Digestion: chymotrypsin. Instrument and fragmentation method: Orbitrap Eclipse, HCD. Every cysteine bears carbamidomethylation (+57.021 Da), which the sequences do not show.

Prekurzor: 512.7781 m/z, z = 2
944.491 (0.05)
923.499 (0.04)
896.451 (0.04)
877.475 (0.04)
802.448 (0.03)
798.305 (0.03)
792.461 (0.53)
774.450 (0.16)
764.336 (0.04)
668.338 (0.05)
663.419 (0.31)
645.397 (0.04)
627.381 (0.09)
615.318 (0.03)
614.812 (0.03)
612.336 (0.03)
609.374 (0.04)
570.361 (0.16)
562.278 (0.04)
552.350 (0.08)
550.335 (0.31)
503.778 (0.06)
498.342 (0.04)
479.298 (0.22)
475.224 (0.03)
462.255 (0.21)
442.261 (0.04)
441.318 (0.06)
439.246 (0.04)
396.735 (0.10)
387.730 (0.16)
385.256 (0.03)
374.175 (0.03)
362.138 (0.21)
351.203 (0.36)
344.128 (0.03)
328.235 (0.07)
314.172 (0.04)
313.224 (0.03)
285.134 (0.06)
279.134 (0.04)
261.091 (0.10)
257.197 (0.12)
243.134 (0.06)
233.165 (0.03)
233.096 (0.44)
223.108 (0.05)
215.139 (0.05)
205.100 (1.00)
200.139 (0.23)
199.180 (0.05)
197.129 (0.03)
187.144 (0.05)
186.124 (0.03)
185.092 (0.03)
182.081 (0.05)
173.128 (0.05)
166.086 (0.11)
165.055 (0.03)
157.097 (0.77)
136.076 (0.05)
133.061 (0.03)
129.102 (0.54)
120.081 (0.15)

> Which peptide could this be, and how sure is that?
- TMELAKKGF (very high)

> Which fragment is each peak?
120.081: immonium F
166.086: y1
186.124: internal KG
200.139: internal AK
205.100: a2
215.139: internal EL-CO
223.108: y2
233.096: b2
243.134: internal EL
257.197: internal KK
261.091: internal ME
313.224: internal LAK
314.172: internal ELA
328.235: internal AKK
344.128: b3-H2O
351.203: y3
362.138: b3
374.175: internal MEL
385.256: internal AKKG
387.730: y7-H2O²⁺
396.735: y7²⁺
441.318: internal LAKK
462.255: y8²⁺
475.224: b4
479.298: y4
503.778: prec-H2O²⁺
550.335: y5
663.419: y6
774.450: y7-H2O
792.461: y7
802.448: b7
923.499: y8

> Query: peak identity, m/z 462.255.
m/z: 462.255 | Ion: y8²⁺ | Description: the last 8 residues (MELAKKGF), charge 2+

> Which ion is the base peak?
The ion observed at m/z 205.100 is a2. It represents the first 2 residues (TM), charge 1+, minus CO.

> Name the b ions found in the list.
b2, b3, b4 and b7.

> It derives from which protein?
Glutamate dehydrogenase 2, mitochondrial (GLUD2, P49448), residues 206 to 214; number of other genes with the same peptide: 1.